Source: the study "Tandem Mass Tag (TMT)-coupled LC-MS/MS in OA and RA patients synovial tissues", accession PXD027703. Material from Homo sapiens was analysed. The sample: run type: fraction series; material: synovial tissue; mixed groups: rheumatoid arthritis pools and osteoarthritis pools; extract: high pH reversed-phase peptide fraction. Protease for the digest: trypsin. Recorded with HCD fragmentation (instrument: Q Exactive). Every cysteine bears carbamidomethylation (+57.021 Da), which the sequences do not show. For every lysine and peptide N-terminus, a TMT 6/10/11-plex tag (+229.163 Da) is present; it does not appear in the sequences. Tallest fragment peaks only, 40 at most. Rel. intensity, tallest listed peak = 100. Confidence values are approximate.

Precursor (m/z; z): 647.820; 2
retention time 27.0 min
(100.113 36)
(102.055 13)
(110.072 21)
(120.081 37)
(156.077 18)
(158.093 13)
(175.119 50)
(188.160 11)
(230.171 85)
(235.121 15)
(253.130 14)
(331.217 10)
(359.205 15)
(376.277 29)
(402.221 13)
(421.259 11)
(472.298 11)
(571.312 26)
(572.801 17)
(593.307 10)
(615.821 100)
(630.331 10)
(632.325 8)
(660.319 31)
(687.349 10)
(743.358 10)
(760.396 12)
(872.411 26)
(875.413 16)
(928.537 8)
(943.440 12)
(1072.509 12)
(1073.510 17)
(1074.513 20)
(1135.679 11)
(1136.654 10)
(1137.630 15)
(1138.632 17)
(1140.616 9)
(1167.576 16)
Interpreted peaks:
175.119,y1
660.319,b3
158.093,y1-NH3
743.358,b4-CH4SO
943.440,b6-CH4SO
331.217,a1
632.325,a3
615.821,parent-CH4SO++
102.055,imm(E)
230.171,intact tag
Best candidate: EWDM(ox)EALR
Conf.: 90%
Mods: oxidation on M4
Theoretical neutral mass: 1293.6226 Da
Intensity explained: 40%
Species: Homo sapiens
Order not shown by the fragments: E1-D3, M4-L7